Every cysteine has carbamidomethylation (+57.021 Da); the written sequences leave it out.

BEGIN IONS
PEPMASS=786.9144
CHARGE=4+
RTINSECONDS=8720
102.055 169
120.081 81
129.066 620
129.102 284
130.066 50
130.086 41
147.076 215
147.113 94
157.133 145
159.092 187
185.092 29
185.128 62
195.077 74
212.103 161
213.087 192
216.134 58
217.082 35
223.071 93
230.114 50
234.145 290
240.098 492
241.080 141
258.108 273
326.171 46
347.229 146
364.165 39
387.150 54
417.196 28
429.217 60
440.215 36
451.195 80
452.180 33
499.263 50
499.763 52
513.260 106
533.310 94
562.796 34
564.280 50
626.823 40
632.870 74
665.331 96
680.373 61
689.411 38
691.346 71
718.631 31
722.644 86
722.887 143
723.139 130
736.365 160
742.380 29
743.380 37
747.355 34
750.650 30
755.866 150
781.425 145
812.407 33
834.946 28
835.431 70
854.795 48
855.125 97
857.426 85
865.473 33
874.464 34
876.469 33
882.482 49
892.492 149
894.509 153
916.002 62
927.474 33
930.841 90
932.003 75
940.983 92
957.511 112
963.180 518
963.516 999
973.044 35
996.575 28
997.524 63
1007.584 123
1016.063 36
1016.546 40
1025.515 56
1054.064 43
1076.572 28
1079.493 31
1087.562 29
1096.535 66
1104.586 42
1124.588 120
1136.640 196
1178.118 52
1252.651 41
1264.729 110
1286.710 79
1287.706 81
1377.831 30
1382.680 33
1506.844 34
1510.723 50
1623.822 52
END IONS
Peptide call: EQPDLNFRNPAVQEEIKEIITFWLSK, very strong
Mods: none; Elemental formula: C144H222N36O43; Calculated monoisotopic mass: 3143.6291 Da; Share of listed intensity explained: 58%; Backbone bonds with an ion: 18 of 25; From protein: Amino acid transporter heavy chain SLC3A1 (Slc3a1, Q91WV7); Measured neutral mass: 3143.628 Da
Fragment matches:
102.055	a1
120.081	F immonium
129.102	y1-H2O
130.086	y1-NH3
147.113	y1
159.092	W immonium
185.092	internal PD-CO
212.103	internal NP
213.087	internal PD
216.134	y2-H2O
230.114	a2
234.145	y2
240.098	b2-H2O
241.080	b2-NH3
258.108	b2
326.171	internal PDL
347.229	y3
387.150	internal QEE
440.215	internal PDLN
452.180	b4-H2O
533.310	y4
632.870	y10(2+)
680.373	y5
689.411	y11(2+)
691.346	b12(2+)
722.644	y24(4+)
743.380	internal PDLNFR
781.425	y6
854.795	y21(3+)
855.125	y21(3+) M+1
882.482	y14(2+)
892.492	y22(3+)
894.509	y7
930.841	y23(3+)
963.180	y24(3+)
963.516	y24(3+) M+1
1007.584	y8
1016.063	y17(2+)
1136.640	y9
1264.729	y10
1506.844	y12

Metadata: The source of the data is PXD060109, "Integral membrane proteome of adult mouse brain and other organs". organism=Mus musculus. Sample details: genotype: wild type; material: kidney; extract: integral membrane fraction (carbonate-extracted); time: adult. Enzyme: trypsin.